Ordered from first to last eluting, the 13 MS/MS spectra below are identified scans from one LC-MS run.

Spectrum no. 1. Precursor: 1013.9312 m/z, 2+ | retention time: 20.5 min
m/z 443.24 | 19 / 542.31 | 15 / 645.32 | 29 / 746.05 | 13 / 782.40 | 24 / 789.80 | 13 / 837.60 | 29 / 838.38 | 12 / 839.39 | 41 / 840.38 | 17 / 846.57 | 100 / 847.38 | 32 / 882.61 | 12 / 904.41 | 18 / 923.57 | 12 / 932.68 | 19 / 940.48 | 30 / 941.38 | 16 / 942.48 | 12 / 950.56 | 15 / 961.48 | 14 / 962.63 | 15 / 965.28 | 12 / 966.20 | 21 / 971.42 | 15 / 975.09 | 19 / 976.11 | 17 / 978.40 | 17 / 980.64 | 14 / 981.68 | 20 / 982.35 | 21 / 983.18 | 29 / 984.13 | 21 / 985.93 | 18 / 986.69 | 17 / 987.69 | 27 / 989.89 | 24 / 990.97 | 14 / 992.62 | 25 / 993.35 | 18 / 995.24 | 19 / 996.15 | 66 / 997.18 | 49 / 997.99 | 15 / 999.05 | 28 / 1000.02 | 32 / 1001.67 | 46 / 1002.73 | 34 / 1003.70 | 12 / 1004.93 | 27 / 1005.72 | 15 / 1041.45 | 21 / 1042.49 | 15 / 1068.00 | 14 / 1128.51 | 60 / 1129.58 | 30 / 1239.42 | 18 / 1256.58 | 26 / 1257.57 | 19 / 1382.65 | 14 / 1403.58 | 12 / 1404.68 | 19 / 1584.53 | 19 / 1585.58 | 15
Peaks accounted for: 443.24: y3, 542.31: y4, 645.32: y5, 782.40: y6, 839.39: y7, 940.48: y8, 1041.45: y9, 1128.51: y10, 1256.58: y11, 1403.58: y12, 746.05: y13(2+), 846.57: y16(2+), 932.68: y18(2+), 1382.65: b14, 1584.53: b16, 1004.93: prec-H2O(2+), 840.38: y7 13C, 941.38: y8 13C, 1042.49: y9 13C, 1129.58: y10 13C, 1257.57: y11 13C, 1585.58: b16 13C
Likeliest peptide: YGDGGSSFQSTTGHCVHMR
Posterior probability: 0.90

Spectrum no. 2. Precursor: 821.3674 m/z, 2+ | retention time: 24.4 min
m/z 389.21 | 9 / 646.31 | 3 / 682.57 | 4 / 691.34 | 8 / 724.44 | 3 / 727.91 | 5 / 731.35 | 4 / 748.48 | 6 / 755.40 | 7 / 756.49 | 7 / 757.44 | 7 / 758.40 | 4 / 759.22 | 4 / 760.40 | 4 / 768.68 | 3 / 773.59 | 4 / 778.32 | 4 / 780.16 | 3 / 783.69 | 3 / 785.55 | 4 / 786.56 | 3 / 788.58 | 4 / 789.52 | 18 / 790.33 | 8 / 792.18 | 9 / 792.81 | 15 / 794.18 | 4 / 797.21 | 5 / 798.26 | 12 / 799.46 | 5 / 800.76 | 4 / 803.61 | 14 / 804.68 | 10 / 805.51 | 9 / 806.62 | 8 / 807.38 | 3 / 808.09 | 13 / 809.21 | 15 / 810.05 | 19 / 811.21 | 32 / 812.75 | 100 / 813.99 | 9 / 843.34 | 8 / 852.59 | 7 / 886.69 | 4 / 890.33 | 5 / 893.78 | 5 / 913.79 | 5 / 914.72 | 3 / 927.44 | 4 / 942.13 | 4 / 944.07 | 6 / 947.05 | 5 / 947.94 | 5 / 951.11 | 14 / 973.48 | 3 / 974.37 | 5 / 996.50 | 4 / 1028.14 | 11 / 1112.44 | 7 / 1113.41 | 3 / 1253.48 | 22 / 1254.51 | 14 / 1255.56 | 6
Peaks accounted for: 731.35: y6, 996.50: y9, 1253.48: y12, 389.21: b3, 646.31: b6, 812.75: prec-H2O(2+), 1254.51: y12 13C
Likeliest peptide: M[+15.9949]LQPCGPPADKPEEN
Posterior probability: 0.90

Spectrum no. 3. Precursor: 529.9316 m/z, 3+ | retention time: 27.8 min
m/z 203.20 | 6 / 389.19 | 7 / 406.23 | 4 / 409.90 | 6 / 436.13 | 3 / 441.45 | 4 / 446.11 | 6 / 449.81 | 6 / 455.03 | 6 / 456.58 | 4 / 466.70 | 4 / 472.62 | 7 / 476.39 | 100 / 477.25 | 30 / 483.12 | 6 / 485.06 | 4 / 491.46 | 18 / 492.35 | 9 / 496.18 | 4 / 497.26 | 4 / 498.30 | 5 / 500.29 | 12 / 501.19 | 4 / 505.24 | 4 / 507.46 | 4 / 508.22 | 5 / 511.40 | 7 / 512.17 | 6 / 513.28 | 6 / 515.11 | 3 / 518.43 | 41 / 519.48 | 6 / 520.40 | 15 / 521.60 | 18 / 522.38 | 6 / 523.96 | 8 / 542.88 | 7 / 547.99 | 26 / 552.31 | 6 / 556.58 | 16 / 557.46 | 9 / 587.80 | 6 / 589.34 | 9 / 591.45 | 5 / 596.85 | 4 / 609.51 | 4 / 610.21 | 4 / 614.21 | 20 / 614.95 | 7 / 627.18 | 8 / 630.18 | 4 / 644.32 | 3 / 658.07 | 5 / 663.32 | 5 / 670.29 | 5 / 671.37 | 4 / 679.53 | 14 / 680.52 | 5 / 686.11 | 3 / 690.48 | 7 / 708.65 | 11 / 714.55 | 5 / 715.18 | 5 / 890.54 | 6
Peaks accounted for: 389.19: y3, 476.39: y4, 589.34: y5, 690.48: y6, 500.29: b9(2+), 556.58: b10(2+), 547.99: b10-H2O(2+), 477.25: y4 13C
Likeliest peptide: VELHSTCQTISVDR
Posterior probability: 0.90

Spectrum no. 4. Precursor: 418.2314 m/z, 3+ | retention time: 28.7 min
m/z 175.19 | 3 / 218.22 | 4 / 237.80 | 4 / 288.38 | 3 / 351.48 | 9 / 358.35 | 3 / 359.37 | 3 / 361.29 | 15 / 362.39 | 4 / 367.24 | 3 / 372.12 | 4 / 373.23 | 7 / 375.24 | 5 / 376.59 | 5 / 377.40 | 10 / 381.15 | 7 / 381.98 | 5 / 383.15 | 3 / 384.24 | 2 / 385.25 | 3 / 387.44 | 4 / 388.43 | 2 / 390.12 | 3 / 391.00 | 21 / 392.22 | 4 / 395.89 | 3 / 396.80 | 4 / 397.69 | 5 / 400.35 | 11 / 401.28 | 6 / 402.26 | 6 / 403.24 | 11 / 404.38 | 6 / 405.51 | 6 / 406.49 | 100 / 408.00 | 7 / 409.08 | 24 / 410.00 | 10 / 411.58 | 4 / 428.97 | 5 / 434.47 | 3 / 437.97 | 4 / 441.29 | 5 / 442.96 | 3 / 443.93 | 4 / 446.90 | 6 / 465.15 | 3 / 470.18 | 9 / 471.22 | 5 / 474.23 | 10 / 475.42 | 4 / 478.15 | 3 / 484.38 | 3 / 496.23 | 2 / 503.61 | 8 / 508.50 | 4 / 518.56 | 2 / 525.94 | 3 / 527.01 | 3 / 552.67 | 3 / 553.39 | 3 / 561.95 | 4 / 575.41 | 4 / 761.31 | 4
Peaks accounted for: 361.29: y3, 474.23: y4, 575.41: y5, 403.24: b4-H2O, 362.39: y3 13C, 475.42: y4 13C
Likeliest peptide: EGSFKETITLK
Posterior probability: 0.98

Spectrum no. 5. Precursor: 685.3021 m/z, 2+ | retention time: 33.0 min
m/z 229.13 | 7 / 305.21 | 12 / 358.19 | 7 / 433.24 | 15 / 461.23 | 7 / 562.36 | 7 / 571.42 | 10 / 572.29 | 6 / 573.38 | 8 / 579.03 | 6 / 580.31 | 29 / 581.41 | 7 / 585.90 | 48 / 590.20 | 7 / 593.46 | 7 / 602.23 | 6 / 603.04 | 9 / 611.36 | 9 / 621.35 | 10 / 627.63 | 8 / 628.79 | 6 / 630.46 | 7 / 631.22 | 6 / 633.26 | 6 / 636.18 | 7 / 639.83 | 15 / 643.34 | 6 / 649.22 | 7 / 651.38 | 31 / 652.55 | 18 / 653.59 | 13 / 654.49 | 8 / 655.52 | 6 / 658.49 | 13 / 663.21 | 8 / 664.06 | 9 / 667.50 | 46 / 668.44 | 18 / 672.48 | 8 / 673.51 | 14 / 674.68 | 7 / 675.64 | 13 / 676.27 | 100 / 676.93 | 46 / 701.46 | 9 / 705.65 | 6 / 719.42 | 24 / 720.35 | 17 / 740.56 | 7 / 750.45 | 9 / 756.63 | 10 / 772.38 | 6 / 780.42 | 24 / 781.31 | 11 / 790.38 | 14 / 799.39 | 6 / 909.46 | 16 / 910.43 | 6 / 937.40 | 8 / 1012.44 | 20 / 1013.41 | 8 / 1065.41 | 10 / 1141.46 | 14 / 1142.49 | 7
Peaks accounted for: 305.21: y3, 433.24: y4, 580.31: y5, 651.38: y6, 780.42: y7, 909.46: y8, 1012.44: y9, 1141.46: y10, 571.42: y10(2+), 229.13: b2, 358.19: b3, 461.23: b4, 590.20: b5, 719.42: b6, 790.38: b7, 937.40: b8, 1065.41: b9, 633.26: y6-H2O, 772.38: b7-H2O, 676.27: prec-H2O(2+), 581.41: y5 13C, 781.31: y7 13C, 910.43: y8 13C, 1013.41: y9 13C, 1142.49: y10 13C
Likeliest peptide: LDECEEAFQGTK
Posterior probability: 0.90

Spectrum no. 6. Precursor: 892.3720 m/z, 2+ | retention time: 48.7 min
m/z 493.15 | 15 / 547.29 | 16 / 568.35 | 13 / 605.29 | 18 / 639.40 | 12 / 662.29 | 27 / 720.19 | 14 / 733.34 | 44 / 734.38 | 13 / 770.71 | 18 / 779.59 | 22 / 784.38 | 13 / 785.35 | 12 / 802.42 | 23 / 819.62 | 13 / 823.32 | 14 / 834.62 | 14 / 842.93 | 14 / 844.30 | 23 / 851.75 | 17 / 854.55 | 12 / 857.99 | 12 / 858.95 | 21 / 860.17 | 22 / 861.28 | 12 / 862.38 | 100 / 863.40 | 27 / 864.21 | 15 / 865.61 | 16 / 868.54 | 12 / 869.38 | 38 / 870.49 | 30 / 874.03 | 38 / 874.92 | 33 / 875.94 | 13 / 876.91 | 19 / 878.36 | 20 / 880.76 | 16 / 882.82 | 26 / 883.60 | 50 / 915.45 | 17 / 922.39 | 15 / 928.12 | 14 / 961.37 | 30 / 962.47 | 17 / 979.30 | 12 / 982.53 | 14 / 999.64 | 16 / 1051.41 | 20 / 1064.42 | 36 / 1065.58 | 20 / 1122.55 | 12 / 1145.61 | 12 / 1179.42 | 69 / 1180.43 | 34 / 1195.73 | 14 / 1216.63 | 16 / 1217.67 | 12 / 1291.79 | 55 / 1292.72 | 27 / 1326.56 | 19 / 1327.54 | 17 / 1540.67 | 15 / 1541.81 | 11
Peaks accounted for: 547.29: y5, 662.29: y6, 733.34: y7, 862.38: y8, 961.37: y9, 1064.42: y10, 1179.42: y11, 1326.56: y12, 842.93: y15(2+), 605.29: b5, 720.19: b6, 823.32: b7, 922.39: b8, 1051.41: b9, 1122.55: b10, 883.60: prec-H2O(2+), 734.38: y7 13C, 863.40: y8 13C, 962.47: y9 13C, 1065.58: y10 13C, 1180.43: y11 13C, 1327.54: y12 13C
Likeliest peptide: VDENFDCVEADDVEGK
Posterior probability: 0.90

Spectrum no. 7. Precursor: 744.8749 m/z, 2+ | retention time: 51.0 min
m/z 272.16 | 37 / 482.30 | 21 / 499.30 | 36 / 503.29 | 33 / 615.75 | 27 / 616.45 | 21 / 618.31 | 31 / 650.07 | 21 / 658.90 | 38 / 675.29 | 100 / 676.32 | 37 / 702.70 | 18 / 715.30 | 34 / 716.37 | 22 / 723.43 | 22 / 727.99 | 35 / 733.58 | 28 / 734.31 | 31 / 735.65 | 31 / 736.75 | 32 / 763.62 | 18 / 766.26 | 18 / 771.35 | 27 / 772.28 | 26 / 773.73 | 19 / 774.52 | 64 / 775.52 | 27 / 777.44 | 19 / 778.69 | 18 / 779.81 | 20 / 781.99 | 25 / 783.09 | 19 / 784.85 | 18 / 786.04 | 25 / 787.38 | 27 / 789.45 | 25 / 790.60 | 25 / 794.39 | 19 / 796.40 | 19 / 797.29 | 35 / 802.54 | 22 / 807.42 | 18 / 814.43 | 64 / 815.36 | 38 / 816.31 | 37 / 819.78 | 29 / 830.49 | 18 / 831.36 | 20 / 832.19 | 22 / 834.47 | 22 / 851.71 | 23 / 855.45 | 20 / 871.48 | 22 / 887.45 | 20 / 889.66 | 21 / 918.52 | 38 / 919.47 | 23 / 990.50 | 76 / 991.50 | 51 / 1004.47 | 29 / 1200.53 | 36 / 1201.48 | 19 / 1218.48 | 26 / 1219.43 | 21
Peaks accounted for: 503.29: y5, 618.31: y6, 675.29: y7, 774.52: y8, 887.45: y9, 990.50: y10, 658.90: y13(2+), 499.30: b5, 715.30: b7, 814.43: b8, 871.48: b9, 482.30: b5-NH3, 796.40: b8-H2O, 735.65: prec-H2O(2+), 676.32: y7 13C, 775.52: y8 13C, 815.36: b8 13C, 991.50: y10 13C
Likeliest peptide: GDINVCIVGDPSTAK
Posterior probability: 0.90

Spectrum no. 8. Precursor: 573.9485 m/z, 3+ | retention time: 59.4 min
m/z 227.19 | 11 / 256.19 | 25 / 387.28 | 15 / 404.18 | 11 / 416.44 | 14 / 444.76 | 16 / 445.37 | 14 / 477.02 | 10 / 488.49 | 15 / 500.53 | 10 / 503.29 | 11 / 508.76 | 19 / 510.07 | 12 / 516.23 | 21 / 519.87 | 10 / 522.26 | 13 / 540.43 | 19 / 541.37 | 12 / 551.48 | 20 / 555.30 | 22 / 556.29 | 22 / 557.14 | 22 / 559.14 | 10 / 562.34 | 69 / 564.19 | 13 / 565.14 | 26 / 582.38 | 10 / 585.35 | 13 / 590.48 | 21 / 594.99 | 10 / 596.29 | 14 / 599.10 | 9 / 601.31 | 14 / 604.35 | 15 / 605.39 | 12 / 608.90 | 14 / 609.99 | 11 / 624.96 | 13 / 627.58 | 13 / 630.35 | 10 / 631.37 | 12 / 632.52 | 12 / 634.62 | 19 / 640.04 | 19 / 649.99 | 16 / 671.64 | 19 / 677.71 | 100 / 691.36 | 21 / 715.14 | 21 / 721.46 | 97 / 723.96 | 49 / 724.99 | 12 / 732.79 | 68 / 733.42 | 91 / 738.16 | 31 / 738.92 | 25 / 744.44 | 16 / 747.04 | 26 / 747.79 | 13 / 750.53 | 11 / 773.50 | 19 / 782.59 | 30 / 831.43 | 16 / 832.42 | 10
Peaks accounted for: 404.18: y3, 503.29: y4, 604.35: y5, 691.36: y6, 519.87: y9(2+), 585.35: y10(2+), 732.79: y13(2+), 782.59: y14(2+), 256.19: b3, 551.48: b6, 723.96: y13-H2O(2+)
Likeliest peptide: GVVPVVMDCESTVQEK
Posterior probability: 0.90

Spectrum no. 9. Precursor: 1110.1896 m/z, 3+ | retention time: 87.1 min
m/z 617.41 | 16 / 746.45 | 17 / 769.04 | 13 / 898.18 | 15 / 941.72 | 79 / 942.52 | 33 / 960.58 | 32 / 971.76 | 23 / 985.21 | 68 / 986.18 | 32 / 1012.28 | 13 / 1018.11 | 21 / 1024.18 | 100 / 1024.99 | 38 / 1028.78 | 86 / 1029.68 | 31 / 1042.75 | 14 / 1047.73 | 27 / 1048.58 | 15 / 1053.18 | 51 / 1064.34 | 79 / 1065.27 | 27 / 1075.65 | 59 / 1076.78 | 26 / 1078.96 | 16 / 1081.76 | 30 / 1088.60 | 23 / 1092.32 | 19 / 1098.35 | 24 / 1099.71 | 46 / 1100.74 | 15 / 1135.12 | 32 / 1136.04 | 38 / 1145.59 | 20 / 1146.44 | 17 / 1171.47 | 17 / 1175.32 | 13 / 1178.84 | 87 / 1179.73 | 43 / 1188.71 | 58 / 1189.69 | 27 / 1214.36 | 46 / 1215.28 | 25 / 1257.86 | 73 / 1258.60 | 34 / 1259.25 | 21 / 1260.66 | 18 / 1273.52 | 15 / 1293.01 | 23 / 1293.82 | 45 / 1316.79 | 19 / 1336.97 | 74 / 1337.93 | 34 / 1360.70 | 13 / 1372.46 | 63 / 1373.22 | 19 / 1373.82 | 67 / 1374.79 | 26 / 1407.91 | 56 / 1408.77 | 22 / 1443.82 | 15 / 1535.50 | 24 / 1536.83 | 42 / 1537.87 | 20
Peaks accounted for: 941.72: y19(2+), 985.21: y20(2+), 1028.78: y21(2+), 1064.34: y22(2+), 1099.71: y23(2+), 1135.12: y24(2+), 1178.84: y25(2+), 1214.36: y26(2+), 1257.86: y27(2+), 1293.01: y28(2+), 1336.97: y29(2+), 1372.46: y30(2+), 1407.91: y31(2+), 1535.50: y34(2+), 1024.18: y34(3+), 1047.73: y35(3+), 1273.52: b16, 1360.70: b17
Likeliest peptide: STAPSAAASASASAAASSPAGGGAEALELLEHCGVCR
Posterior probability: 0.90

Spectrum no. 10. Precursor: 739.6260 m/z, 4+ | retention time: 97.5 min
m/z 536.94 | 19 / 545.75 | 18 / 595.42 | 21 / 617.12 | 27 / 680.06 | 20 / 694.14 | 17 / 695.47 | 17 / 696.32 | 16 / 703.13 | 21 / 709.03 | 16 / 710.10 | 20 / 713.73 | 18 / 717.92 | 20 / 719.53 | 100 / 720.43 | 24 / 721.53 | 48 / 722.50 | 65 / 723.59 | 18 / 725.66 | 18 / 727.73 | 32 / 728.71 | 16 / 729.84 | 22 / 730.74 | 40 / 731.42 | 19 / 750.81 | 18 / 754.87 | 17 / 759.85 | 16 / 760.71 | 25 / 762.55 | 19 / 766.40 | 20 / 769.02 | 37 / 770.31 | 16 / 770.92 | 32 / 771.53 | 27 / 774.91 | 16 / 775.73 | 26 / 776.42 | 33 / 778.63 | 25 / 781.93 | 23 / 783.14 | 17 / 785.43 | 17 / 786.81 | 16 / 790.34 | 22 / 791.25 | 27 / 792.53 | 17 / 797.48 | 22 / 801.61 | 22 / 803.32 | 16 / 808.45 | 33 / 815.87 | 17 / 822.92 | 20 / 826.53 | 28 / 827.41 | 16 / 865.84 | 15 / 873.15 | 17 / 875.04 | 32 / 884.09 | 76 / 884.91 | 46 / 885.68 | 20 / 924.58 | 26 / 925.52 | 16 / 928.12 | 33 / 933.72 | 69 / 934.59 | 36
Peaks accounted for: 719.53: y12(2+), 826.53: y14(2+), 884.09: y15(2+), 933.72: y16(2+), 928.12: b24(3+)
Likeliest peptide: VKEYQVETIVDTLCTNMLSDKEQLR
Posterior probability: 0.90

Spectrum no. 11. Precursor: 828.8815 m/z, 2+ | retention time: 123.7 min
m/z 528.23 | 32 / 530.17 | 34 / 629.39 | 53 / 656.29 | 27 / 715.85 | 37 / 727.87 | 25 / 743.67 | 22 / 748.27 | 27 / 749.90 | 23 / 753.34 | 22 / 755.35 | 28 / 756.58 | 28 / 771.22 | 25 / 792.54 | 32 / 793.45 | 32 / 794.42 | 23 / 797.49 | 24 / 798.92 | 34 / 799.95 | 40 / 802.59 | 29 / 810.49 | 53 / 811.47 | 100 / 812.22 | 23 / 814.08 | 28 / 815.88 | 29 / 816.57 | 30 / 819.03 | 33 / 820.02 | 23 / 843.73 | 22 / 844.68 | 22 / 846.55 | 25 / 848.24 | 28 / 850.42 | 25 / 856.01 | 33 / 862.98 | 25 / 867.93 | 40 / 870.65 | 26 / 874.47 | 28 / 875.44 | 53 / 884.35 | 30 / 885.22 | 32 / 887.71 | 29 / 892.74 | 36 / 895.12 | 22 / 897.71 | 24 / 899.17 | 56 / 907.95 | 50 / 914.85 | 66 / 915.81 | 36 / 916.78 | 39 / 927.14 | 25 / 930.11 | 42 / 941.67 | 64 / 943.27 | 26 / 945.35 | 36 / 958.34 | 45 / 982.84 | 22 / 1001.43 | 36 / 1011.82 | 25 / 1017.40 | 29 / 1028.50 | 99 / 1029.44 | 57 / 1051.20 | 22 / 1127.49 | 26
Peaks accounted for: 528.23: y4, 656.29: y5, 755.35: y6, 941.67: y7, 1028.50: y8, 1127.49: y9, 530.17: b4, 629.39: b5, 1001.43: b8, 884.35: b7-H2O, 1029.44: y8 13C
Likeliest peptide: DDWLVSWVQSYCR
Posterior probability: 0.90

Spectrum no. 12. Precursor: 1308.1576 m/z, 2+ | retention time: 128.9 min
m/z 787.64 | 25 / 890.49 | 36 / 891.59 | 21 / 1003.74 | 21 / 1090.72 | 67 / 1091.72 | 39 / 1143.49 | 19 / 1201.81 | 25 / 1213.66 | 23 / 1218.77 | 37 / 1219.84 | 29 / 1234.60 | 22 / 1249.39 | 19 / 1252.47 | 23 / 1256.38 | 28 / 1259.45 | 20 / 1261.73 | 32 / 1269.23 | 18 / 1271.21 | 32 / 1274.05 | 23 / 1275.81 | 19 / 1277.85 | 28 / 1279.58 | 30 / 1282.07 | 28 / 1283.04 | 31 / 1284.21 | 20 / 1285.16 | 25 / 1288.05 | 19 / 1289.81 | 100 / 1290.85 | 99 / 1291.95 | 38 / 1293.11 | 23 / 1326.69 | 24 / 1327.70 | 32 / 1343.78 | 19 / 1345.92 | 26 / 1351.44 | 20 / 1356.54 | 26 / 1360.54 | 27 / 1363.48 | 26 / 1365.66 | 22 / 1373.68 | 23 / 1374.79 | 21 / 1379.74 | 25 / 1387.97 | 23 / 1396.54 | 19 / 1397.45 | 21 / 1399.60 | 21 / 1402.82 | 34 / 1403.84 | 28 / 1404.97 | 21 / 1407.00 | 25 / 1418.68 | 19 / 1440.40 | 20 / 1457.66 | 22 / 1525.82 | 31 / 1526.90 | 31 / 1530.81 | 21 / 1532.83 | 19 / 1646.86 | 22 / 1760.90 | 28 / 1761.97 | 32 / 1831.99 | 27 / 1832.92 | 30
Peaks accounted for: 787.64: y7, 890.49: y8, 1003.74: y9, 1090.72: y10, 1218.77: y11, 1289.81: y12, 1402.82: y13, 1530.81: y14, 1760.90: y16, 1831.99: y17, 1213.66: b11, 1326.69: b12, 1525.82: b14, 1379.74: b13-H2O, 891.59: y8 13C, 1091.72: y10 13C, 1219.84: y11 13C, 1290.85: y12 13C, 1403.84: y13 13C, 1526.90: b14 13C, 1761.97: y16 13C, 1832.92: y17 13C
Likeliest peptide: AFAFVTFADDQIAQSLCGEDLIIK
Posterior probability: 0.90

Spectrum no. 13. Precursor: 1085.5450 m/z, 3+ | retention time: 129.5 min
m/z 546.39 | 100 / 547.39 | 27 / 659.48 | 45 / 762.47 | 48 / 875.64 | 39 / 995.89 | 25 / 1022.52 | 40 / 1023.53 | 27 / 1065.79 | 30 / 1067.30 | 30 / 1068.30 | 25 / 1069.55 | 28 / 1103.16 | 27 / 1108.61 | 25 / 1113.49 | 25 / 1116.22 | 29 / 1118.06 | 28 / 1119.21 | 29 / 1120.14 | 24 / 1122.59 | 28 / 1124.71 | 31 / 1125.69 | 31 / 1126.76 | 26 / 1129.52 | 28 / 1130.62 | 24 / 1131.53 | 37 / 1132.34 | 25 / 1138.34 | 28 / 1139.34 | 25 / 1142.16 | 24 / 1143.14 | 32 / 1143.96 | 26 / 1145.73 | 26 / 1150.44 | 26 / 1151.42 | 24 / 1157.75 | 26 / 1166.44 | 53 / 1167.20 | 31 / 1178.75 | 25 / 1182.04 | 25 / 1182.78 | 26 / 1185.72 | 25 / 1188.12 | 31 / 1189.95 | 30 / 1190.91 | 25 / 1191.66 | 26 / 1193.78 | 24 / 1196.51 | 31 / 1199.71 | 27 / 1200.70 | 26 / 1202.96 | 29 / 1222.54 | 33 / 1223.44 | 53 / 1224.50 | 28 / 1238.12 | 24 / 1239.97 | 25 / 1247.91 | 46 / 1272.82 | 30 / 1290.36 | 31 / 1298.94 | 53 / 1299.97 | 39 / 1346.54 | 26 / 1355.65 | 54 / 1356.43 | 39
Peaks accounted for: 546.39: y5, 659.48: y6, 762.47: y7, 875.64: y8, 1022.52: y9, 1185.72: y10, 1166.44: y21(2+), 1222.54: y22(2+), 1124.71: b11, 1298.94: b24(2+), 1355.65: b25(2+), 547.39: y5 13C, 1023.53: y9 13C
Likeliest peptide: SLTPVTLVLAEDGTIVDDDDYFLCLPSNTK
Posterior probability: 0.90

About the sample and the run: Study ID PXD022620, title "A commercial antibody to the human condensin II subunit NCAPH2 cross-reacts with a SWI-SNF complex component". Sample from Homo sapiens. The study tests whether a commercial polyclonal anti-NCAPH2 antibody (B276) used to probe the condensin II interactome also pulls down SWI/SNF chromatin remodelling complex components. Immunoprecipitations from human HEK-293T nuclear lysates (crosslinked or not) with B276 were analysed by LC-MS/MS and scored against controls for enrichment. Sample details: extract: on-bead tryptic digest of immunoprecipitate; method: Orbitrap Fusion Lumos, 50 cm C18 column. Protease used: trypsin. Fragmentation: CID. Fragment tolerance: 0.5 m/z.